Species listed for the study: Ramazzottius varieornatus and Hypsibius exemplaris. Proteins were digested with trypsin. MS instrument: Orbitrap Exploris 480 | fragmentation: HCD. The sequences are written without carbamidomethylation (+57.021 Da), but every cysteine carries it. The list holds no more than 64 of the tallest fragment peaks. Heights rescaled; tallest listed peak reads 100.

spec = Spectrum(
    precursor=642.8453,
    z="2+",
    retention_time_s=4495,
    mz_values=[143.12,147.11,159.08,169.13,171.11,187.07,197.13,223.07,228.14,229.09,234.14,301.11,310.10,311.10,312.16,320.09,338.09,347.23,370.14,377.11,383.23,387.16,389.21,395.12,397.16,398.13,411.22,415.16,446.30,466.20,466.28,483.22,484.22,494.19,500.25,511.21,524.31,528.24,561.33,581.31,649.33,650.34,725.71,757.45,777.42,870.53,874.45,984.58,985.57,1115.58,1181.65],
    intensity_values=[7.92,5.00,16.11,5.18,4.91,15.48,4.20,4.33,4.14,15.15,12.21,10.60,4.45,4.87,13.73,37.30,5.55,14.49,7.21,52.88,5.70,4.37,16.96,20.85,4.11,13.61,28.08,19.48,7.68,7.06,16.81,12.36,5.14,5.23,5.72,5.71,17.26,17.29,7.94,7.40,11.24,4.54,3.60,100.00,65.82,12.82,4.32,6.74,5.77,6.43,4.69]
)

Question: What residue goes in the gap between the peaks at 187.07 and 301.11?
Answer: Gap: 114.04 | Match: asparagine (N) | Residue mass: 114.04

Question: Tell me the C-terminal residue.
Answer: Lysine (K)

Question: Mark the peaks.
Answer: 757.45 y7, 411.22 internal-PVDV, 415.16 b4, 528.24 b5, 524.31 internal-PVDVI, 159.08 a2, 187.07 b2, 347.23 y3, 312.16 internal-PVD, 398.13 b4-NH3, 870.53 y8, 234.14 y2, 301.11 b3, 561.33 y5, 446.30 y4, 984.58 y9, 511.21 b5-NH3, 147.11 y1, 387.16 a4

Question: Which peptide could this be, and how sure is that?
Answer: DANNLPVDVISK
Confidence in the match: 99%
Lower-ranked matches: nothing close